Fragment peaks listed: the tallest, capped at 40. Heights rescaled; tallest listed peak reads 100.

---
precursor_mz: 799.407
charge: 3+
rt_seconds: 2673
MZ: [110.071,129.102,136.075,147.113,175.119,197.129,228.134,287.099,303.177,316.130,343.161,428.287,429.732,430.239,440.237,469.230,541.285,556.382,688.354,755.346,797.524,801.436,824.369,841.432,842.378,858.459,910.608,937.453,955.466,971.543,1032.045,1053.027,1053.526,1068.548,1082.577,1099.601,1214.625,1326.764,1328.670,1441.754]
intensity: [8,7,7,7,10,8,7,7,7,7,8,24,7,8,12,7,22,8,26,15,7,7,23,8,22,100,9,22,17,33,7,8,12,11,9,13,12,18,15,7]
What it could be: {"[Acetyl]-QYHGAGVSILNDQIGLFTHQR": "85%", "none of these": "15%"}
Modified residues: acetylation on the N-terminus
Calculated mass: 2395.2033 Da
Intensity explained: 78%
Bonds covered: 15 of 20
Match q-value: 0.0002
Precursor neutral mass: 2395.199 Da
Order not fixed by the main ion series: Q1-Y2, H3-V7
Peak annotations:
mz,ion
110.071,Imm-H
136.075,Imm-Y
175.119,y1+
228.134,internal LN
303.177,y2+
316.130,b2-H2O+
343.161,internal LND
429.732,y7++
440.237,y3+
469.230,b9-H2O++
541.285,y4+
688.354,y5+
755.346,b7+
801.436,y6+
824.369,b8-H2O+
841.432,y7-NH3+
842.378,b8+
858.459,y7+
937.453,b9-H2O+
955.466,b9+
971.543,y8+
1032.045,y19++
1068.548,b10+
1082.577,y9-NH3+
1099.601,y9+
1214.625,y10+
1328.670,y11+
1441.754,y12+

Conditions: The analysed material came from Prevotella intermedia ATCC 25611 = DSM 20706. Conditions of this sample: strain: ATCC 25611. Proteolysis was carried out with trypsin. The mass spectrometer used for acquisition was Orbitrap Fusion Lumos.